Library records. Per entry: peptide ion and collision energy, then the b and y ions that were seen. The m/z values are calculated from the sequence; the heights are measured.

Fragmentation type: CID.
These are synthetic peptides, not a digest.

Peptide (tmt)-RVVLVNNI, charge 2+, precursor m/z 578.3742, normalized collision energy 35
246.145 10 y2
349.250 30 b4²⁺
360.188 10 y3
386.271 20 b1
398.784 30 b5²⁺
455.805 130 b6²⁺
485.340 20 b2
512.827 999 b7²⁺
584.408 20 b3
697.492 60 b4
796.561 110 b5
910.604 80 b6
1024.646 30 b7

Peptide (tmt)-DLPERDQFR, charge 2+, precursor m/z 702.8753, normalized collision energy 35
322.187 10 y2
345.197 160 b1
361.191 20 y5²⁺
450.246 290 y3
458.281 40 b2
474.238 20 y7²⁺
478.256 20 b6²⁺
530.780 999 y8²⁺
555.334 10 b3
565.273 60 y4
615.819 40 b8²⁺
684.377 140 b4
721.374 40 y5
840.478 30 b5
947.469 30 y7
955.505 330 b6
1060.553 130 y8
1083.563 10 b7
1230.632 50 b8

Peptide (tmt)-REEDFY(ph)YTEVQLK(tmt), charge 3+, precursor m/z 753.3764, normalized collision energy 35
309.213 20 y3²⁺
322.682 30 b3²⁺
358.747 30 y4²⁺
376.276 480 y1
380.195 210 b4²⁺
386.271 20 b1
453.730 70 b5²⁺
473.792 20 y6²⁺
489.360 480 y2
515.314 20 b2
555.324 10 y7²⁺
575.244 340 b6²⁺
617.418 569 y3
644.357 40 b3
656.776 190 b7²⁺
707.300 160 b8²⁺
716.487 360 y4
759.383 60 b4
771.821 809 b9²⁺
807.886 110 y10²⁺
821.355 739 b10²⁺
845.529 160 y5
872.408 20 y11²⁺
885.385 999 b11²⁺
906.452 30 b5
941.927 529 b12²⁺
946.577 120 y6
1109.640 50 y7
1149.482 40 b6
1312.545 30 b7
1352.670 30 y8
1499.739 40 y9
1542.635 20 b9
1641.703 20 b10

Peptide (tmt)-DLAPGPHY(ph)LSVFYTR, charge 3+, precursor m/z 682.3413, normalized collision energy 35
276.167 40 y2
343.187 50 y5²⁺
345.197 240 b1
386.703 20 y6²⁺
439.230 130 y3
443.245 20 y7²⁺
458.281 300 b2
459.256 400 b7²⁺
529.318 799 b3
564.760 50 y8²⁺
580.771 999 b8²⁺
586.298 330 y4
626.371 170 b4
633.289 220 y9²⁺
637.313 579 b9²⁺
685.367 30 y5
710.326 110 y11²⁺
730.363 60 b11²⁺
758.853 839 y12²⁺
772.399 460 y6
780.445 40 b6
794.371 130 y13²⁺
803.897 190 b12²⁺
850.913 140 y14²⁺
885.483 480 y7
917.504 20 b7
935.953 60 b14²⁺
1128.513 330 y8
1160.534 10 b8
1265.571 100 y9
1362.624 10 y10

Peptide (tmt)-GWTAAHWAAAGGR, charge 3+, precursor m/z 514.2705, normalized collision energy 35
175.119 20 y1
289.162 50 y3
344.680 10 y7²⁺
360.199 130 y4
413.209 500 y8²⁺
427.230 999 b6²⁺
431.236 420 y5
448.728 40 y9²⁺
473.271 20 b2
484.246 30 y10²⁺
502.273 839 y6
520.269 220 b7²⁺
555.788 310 b8²⁺
574.319 30 b3
591.306 220 b9²⁺
626.825 110 b10²⁺
627.810 50 y12²⁺
645.356 160 b4
655.336 30 b11²⁺
683.846 30 b12²⁺
688.353 799 y7
716.393 759 b5
825.411 60 y8
853.452 140 b6